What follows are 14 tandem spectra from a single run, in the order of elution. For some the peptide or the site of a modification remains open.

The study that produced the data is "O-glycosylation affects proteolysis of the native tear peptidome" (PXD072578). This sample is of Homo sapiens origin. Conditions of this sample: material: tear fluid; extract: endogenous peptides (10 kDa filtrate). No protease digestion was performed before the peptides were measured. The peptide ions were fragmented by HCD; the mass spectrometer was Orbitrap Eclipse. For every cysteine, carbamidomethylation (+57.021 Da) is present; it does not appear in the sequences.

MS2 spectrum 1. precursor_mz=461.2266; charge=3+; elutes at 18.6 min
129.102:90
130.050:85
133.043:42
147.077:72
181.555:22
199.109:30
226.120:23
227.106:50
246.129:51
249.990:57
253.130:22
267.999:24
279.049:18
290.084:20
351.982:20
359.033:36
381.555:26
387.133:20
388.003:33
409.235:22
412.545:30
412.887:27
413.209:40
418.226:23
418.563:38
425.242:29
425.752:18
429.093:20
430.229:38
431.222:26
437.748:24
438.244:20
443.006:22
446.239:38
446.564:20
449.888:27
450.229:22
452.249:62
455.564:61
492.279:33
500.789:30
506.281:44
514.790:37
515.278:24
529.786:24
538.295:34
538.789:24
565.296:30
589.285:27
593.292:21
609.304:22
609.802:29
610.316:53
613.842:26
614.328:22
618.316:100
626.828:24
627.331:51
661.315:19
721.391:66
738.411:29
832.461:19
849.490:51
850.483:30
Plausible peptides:
1. CLRYKKPECQ: 99%
Formula: C58H96N18O17S2; Cleavages seen: 6 of 9; Source protein: Antileukoproteinase (SLPI, P03973); Protein positions: 43-52
Assigned peaks: 130.05 = y1-NH3; 133.04 = a1; 147.08 = y1; 246.13 = a2; 290.08 = y2-NH3; 413.21 = b3-NH3; 425.24 = b6++; 430.23 = b3; 455.56 = parent-NH3+++; 529.79 = b8-NH3++; 538.30 = b8++; 565.30 = a4; 593.29 = b4; 609.30 = b9-H2O++; 609.80 = b9-NH3++; 618.32 = b9++; 661.32 = y5; 721.39 = b5; 832.46 = b6-NH3; 849.49 = b6

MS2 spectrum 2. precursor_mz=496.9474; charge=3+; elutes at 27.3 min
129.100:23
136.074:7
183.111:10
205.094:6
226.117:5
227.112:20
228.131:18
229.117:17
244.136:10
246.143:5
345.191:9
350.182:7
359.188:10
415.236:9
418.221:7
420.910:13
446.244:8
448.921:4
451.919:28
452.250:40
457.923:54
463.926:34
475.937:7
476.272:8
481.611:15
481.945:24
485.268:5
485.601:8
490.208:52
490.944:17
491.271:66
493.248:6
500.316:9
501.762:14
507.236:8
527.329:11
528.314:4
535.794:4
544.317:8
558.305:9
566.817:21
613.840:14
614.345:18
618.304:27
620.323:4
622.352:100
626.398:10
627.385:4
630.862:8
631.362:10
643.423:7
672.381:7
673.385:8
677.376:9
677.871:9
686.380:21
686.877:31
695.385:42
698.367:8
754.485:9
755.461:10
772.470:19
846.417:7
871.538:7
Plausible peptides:
1. SRMDKVERLKQV: 99%
Formula: C62H113N21O19S; Cleavages seen: 8 of 11; Source protein: Lactotransferrin (LTF, P02788); Protein positions: 620-631
Assigned peaks: 227.11 = b2-NH3; 229.12 = y2-NH3; 246.14 = y2; 350.18 = b6-H2O++; 359.19 = b6++; 490.21 = b4; 490.94 = parent-H2O+++; 491.27 = parent-NH3+++; 493.25 = b8-NH3++; 500.32 = y8++; 501.76 = b8++; 527.33 = internal-ERLK; 558.31 = b9++; 613.84 = b10-NH3++; 614.35 = y10-H2O++; 618.30 = b5; 622.35 = b10++; 626.40 = y5-NH3; 643.42 = y5; 677.38 = b11-H2O++; 677.87 = b11-NH3++; 686.38 = b11++; 686.88 = b11++ isotope; 772.47 = y6; 846.42 = b7; 871.54 = y7

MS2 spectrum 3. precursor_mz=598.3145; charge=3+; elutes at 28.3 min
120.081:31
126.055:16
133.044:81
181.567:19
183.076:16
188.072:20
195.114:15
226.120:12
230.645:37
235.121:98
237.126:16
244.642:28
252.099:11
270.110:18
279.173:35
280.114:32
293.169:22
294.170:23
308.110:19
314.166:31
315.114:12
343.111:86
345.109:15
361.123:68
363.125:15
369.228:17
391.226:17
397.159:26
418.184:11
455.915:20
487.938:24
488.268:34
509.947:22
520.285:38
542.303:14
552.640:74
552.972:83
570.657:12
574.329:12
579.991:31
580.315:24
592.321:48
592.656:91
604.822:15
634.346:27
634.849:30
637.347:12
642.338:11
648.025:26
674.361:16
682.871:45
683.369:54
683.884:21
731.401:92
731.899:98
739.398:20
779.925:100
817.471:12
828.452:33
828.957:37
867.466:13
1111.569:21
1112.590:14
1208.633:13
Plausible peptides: not identified

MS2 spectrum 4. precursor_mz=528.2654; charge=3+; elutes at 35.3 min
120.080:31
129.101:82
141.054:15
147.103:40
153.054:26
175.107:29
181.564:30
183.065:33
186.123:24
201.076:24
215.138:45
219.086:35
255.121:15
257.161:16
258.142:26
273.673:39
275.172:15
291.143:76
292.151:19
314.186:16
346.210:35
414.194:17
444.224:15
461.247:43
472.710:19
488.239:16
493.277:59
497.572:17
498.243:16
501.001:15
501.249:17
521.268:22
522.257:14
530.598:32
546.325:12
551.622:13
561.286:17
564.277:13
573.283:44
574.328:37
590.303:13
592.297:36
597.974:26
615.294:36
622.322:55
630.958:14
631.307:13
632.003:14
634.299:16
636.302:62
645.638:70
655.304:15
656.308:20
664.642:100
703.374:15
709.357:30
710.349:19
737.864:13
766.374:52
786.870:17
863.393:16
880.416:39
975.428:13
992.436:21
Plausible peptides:
1. GKQFIENGSEFAQK: 99%
Formula: C70H107N19O23; Cleavages seen: 11 of 13; Source protein: Extracellular glycoprotein lacritin (LACRT, Q9GZZ8); Protein positions: 113-126
Assigned peaks: 120.08 = Imm-F; 129.10 = y1-H2O; 186.12 = b2; 257.16 = y2-H2O; 258.14 = y2-NH3; 275.17 = y2; 314.19 = b3; 346.21 = y3; 444.22 = b4-NH3; 461.25 = b4; 493.28 = y4; 522.26 = parent-H2O+++; 574.33 = b5; 622.32 = y5; 703.37 = b6; 709.36 = y6; 766.37 = y7; 863.39 = y8-NH3; 880.42 = y8; 992.44 = y9-NH3

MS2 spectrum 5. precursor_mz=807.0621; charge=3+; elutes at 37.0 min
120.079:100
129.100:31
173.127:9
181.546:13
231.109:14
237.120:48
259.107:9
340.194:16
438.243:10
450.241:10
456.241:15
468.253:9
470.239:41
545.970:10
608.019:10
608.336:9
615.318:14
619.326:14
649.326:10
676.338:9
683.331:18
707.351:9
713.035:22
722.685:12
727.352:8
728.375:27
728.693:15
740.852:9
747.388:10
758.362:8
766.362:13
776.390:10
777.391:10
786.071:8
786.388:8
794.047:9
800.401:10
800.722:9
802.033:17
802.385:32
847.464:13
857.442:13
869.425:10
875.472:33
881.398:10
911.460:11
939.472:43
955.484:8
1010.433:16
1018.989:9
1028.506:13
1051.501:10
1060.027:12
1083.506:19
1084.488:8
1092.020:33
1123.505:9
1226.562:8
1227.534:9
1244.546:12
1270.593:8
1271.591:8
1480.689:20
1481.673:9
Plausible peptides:
1. KAGKGM(ox)HGGVPGGKQFIENGSEFA: 60%
Assigned peaks: 120.08 = b3-H2O++; 237.12 = y2; 340.19 = internal-PGGK; 468.25 = internal-PGGKQ; 470.24 = b10++; 615.32 = internal-PGGKQF; 740.85 = y14++; 766.36 = b8-NH3; 777.39 = b16++; 875.47 = b10-CH4SO; 939.47 = b10; 955.48 = b19++; 1018.99 = b21-NH3++; 1083.51 = b22-NH3++; 1092.02 = b22++; 1123.51 = y10-H2O; 1480.69 = y14

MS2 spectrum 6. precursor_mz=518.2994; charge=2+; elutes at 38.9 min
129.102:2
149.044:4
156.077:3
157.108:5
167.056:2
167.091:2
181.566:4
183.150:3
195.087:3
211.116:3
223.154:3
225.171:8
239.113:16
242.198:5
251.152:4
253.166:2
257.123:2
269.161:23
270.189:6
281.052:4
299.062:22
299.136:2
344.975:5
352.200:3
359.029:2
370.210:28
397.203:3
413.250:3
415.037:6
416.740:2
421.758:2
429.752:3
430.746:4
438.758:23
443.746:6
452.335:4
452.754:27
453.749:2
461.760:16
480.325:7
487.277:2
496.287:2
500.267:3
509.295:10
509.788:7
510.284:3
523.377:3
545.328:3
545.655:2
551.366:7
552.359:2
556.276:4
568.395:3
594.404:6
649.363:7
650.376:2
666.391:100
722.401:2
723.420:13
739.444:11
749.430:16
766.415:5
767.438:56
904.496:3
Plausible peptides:
1. RIPIADTHL: 99%
Formula: C46H78N14O13; Cleavages seen: 6 of 8; Source protein: Adhesion G-protein coupled receptor V1 (ADGRV1, Q8WXG9); Protein positions: 6298-6306
Assigned peaks: 239.11 = internal-TH; 242.20 = a2; 251.15 = y2-H2O; 253.17 = b2-NH3; 269.16 = y2; 270.19 = b2; 352.20 = y3-H2O; 370.21 = y3; 443.75 = b8-H2O++; 452.34 = a4; 452.75 = b8++; 480.33 = b4; 509.30 = parent-H2O++; 509.79 = parent-NH3++; 551.37 = b5; 556.28 = y5; 649.36 = b6-NH3; 666.39 = b6; 739.44 = a7; 749.43 = b7-H2O; 766.42 = y7; 767.44 = b7; 904.50 = b8

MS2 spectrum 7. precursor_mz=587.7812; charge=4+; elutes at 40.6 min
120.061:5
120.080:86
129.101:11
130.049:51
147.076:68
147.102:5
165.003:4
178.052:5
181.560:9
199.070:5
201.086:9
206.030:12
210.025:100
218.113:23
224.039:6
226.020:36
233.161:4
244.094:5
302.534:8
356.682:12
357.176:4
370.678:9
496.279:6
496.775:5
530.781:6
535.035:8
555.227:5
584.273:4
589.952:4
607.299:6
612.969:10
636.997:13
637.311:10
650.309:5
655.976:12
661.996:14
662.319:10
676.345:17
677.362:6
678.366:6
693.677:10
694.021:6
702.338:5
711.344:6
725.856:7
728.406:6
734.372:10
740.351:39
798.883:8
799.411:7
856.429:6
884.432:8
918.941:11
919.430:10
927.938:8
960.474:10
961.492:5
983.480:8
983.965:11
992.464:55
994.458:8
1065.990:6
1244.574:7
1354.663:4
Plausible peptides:
1. GKGM(ox)HGGVPGGKQFIENGSEFAQ: 90%
Formula: C101H154N30O33S; Cleavages seen: 8 of 22; Source protein: Extracellular glycoprotein lacritin (LACRT, Q9GZZ8); Protein positions: 103-125
Assigned peaks: 120.08 = Imm-F; 130.05 = y1-NH3; 147.08 = y1; 201.09 = y2-NH3; 218.11 = y2; 244.09 = internal-EN; 357.18 = internal-IEN; 370.68 = b8++; 589.95 = b18+++; 662.00 = b20+++; 676.35 = b8-CH4SO; 725.86 = b15-NH3++; 734.37 = b15++; 740.35 = b8; 884.43 = b18++; 918.94 = b19-H2O++; 919.43 = b19-NH3++; 927.94 = b19++; 983.48 = b20-H2O++; 983.97 = b20-NH3++; 992.46 = b20++; 994.46 = y9; 1065.99 = b21++; 1354.66 = b14

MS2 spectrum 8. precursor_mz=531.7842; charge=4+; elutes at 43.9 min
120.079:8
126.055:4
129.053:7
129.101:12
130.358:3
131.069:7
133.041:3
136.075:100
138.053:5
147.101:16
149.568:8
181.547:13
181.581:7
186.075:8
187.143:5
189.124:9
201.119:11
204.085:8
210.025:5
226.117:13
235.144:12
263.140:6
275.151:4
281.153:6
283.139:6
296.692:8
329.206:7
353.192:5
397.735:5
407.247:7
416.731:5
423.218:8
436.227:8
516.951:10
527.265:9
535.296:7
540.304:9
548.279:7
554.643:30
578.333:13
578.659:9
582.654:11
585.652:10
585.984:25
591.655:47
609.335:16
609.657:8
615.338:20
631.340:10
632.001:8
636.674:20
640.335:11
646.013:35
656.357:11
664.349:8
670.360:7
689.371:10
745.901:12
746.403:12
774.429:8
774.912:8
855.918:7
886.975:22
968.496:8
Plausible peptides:
1. RLHGKTTYEKYLGPQYVA: 90%
Formula: C98H150N26O27; Cleavages seen: 8 of 17; Source protein: Lactotransferrin (LTF, P02788); Protein positions: 671-688
Assigned peaks: 136.08 = Imm-Y; 189.12 = y2; 283.14 = internal-GPQ; 296.69 = b5++; 397.74 = b7++; 407.25 = b3; 591.66 = b15+++; 646.01 = b16+++; 689.37 = b11++; 745.90 = b12++; 746.40 = b12++ isotope; 774.43 = b13++; 886.98 = b15++; 968.50 = b16++

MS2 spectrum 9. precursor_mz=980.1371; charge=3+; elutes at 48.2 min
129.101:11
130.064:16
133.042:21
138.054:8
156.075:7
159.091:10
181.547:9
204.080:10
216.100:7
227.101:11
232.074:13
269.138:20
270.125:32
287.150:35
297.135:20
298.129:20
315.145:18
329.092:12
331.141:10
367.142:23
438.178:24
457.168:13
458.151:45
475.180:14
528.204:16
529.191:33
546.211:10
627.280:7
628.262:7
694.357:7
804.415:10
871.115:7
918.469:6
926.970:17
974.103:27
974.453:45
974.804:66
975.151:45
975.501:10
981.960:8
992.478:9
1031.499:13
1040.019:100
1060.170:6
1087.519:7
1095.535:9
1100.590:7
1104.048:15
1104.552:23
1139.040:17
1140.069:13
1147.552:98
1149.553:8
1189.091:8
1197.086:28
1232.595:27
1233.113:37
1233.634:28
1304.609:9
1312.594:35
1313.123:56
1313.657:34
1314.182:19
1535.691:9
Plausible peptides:
1. QWCAVSQPEATKCFQWQRNMRKV: 90%
Formula: C127H196N40O35S3; Cleavages seen: 7 of 22; Source protein: Lactotransferrin (LTF, P02788); Protein positions: 26-48
Assigned peaks: 133.04 = Imm-C(cam); 159.09 = Imm-W; 204.08 = internal-CA-CO; 227.10 = internal-PE; 232.07 = internal-CA; 287.15 = a2; 297.14 = b2-H2O; 315.15 = b2; 331.14 = internal-CAV; 457.17 = b3-H2O; 458.15 = b3-NH3; 475.18 = b3; 528.20 = b4-H2O; 529.19 = b4-NH3; 546.21 = b4; 627.28 = b5-H2O; 628.26 = b5-NH3; 918.47 = y14-NH3++; 926.97 = y14++; 974.45 = parent-NH3+++; 1031.50 = y16-NH3++; 1040.02 = y16++; 1095.54 = y17-NH3++; 1100.59 = y8-NH3; 1104.05 = y17++; 1104.55 = y17++ isotope; 1139.04 = y18-NH3++; 1147.55 = y18++; 1197.09 = y19++

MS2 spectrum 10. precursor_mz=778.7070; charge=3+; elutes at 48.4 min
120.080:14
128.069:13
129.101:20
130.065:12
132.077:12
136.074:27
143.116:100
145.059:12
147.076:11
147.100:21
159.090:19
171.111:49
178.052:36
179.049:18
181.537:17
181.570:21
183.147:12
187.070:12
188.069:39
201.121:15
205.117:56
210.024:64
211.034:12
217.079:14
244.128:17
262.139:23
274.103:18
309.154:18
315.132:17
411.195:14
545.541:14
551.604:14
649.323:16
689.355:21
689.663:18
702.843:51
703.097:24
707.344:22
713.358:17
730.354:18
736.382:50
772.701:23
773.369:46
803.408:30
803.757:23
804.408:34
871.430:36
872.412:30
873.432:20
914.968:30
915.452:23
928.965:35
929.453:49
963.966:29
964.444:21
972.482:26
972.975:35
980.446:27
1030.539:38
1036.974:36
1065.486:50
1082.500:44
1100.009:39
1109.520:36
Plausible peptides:
1. AVGEQELRKCNQWSGLSEGSV: 90%
Formula: C97H156N30O35S; Cleavages seen: 7 of 20; Source protein: Lactotransferrin (LTF, P02788); Protein positions: 368-388
Assigned peaks: 143.12 = a2; 159.09 = Imm-W; 171.11 = b2; 205.12 = y2; 244.13 = y3-H2O; 262.14 = y3; 274.10 = internal-SEG; 707.34 = b12++; 772.70 = parent-H2O+++; 872.41 = b15++; 928.97 = b16++; 963.97 = b17-NH3++; 972.48 = b17++; 980.45 = y17-H2O++; 1036.97 = b18++; 1065.49 = b19++; 1082.50 = y19++; 1100.01 = b20-H2O++

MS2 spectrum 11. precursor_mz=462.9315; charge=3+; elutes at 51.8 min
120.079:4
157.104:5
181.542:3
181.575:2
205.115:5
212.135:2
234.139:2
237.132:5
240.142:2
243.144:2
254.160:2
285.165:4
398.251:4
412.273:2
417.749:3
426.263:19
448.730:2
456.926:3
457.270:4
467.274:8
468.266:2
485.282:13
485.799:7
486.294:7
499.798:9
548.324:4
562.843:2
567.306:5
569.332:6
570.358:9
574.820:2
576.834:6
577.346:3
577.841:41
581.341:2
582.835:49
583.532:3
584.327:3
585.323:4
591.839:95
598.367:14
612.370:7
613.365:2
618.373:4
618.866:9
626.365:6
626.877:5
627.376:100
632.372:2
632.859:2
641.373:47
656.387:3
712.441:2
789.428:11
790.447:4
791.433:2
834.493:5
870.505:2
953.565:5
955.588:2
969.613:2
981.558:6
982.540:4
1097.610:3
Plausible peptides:
1. RQLSLPRFPSVS: 99%
Formula: C62H103N19O17; Cleavages seen: 9 of 11; Source protein: Proline-rich protein 4 (PRR4, Q16378); Protein positions: 100-111
Assigned peaks: 120.08 = Imm-F; 205.12 = y2; 234.14 = b4-H2O++; 243.14 = b4++; 254.16 = internal-PR; 285.17 = b2; 398.25 = b3; 417.75 = b7-NH3++; 426.26 = b7++; 456.93 = parent-H2O+++; 467.27 = b4-H2O; 485.28 = b4; 499.80 = b8++; 548.32 = b9++; 581.34 = b5-NH3; 582.84 = b10-H2O++; 591.84 = b10++; 598.37 = b5; 632.37 = b11-H2O++; 632.86 = b11-NH3++; 641.37 = b11++; 789.43 = y7; 834.49 = b7-NH3; 981.56 = b8-NH3

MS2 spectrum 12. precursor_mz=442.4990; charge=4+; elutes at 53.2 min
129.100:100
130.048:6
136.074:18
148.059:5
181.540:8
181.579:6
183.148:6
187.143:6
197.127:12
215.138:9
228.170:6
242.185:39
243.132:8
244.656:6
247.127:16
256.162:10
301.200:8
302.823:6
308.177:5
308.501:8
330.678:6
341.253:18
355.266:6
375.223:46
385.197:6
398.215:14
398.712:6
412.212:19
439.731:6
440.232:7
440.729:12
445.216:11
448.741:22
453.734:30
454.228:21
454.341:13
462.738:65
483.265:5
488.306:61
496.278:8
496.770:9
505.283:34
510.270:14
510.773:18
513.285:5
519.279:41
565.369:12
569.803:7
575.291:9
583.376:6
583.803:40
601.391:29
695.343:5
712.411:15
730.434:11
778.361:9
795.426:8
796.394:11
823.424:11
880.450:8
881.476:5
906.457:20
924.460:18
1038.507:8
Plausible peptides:
1. KNNRFYTIEILKVE: 99%
Formula: C81H131N21O23; Cleavages seen: 10 of 13; Source protein: Prolactin-inducible protein (PIP, P12273); Protein positions: 133-146
Assigned peaks: 130.05 = y1-H2O; 136.07 = Imm-Y; 148.06 = y1; 187.14 = internal-TI-CO; 197.13 = internal-TI-H2O; 215.14 = internal-TI; 228.17 = internal-KV; 242.19 = internal-LK; 243.13 = internal-IE; 244.66 = y4++; 247.13 = y2; 301.20 = y5++; 330.68 = b5++; 341.25 = internal-LKV; 375.22 = y3; 412.21 = b6++; 453.73 = b7-H2O++; 454.23 = b7-NH3++; 454.34 = internal-ILKV; 462.74 = b7++; 488.31 = y4; 510.27 = b8-H2O++; 510.77 = b8-NH3++; 513.29 = b4; 519.28 = b8++; 575.29 = b9-NH3++; 583.38 = y5-H2O; 583.80 = b9++; 601.39 = y5; 712.41 = y6-H2O; 730.43 = y6; 795.43 = a6; 823.42 = b6; 906.46 = b7-H2O; 924.46 = b7

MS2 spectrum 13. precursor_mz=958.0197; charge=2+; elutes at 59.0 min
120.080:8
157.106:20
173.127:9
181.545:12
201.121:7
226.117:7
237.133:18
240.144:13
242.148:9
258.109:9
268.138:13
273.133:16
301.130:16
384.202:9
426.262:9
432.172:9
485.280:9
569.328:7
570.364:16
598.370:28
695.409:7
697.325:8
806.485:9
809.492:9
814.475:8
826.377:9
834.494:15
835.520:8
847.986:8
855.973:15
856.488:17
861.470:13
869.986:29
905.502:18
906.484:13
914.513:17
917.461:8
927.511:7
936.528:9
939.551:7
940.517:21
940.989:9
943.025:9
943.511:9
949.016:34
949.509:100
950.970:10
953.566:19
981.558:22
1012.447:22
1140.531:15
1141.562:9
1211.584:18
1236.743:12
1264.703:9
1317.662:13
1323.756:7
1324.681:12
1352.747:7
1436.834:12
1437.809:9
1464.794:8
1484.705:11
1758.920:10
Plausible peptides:
1. RQLSLPRFPSVSLQEAS: 90%
Formula: C84H139N25O26; Cleavages seen: 7 of 16; Source protein: Proline-rich protein 4 (PRR4, Q16378); Protein positions: 100-116
Assigned peaks: 120.08 = Imm-F; 268.14 = b2-NH3; 485.28 = b4; 598.37 = b5; 695.41 = b6; 834.49 = b7-NH3; 861.47 = b15-NH3++; 869.99 = b15++; 905.50 = b16++; 917.46 = y9; 949.02 = parent-H2O++; 949.51 = parent-NH3++; 981.56 = b8-NH3; 1264.70 = b11-NH3; 1317.66 = y12; 1758.92 = y16
Further peaks fit a co-eluting peptide: NWMCLAKWESGYNTR (2+, m/z 958.43): 301.13 = b2; 432.17 = b3; 697.33 = y6; 1012.45 = y8; 1211.58 = y10

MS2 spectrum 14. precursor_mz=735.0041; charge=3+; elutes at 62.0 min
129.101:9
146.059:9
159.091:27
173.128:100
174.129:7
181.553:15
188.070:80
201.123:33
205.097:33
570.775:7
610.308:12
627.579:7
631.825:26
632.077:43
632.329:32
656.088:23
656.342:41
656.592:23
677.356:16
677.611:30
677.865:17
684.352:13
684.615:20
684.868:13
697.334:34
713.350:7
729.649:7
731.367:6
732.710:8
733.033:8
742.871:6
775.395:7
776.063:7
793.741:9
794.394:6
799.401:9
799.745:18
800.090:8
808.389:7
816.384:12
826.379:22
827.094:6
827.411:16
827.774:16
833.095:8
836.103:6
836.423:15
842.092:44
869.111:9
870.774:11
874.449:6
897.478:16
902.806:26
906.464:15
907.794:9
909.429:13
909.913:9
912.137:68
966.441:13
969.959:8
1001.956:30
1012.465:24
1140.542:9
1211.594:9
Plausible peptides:
1. SLANWM(ox)CLAKWESGYNTR: 90%
Formula: C96H143N27O29S2; Cleavages seen: 11 of 17; Source protein: Lysozyme C (LYZ, P61626); Protein positions: 42-59
Assigned peaks: 159.09 = Imm-W; 173.13 = a2; 174.13 = a2 isotope; 201.12 = b2; 570.78 = y9++; 610.31 = y5; 697.33 = y6; 742.87 = y12++; 816.38 = y13++; 826.38 = y7; 909.43 = y14++; 966.44 = y15++; 969.96 = y16-CH4SO++; 1001.96 = y16++; 1012.47 = y8; 1140.54 = y9; 1211.59 = y10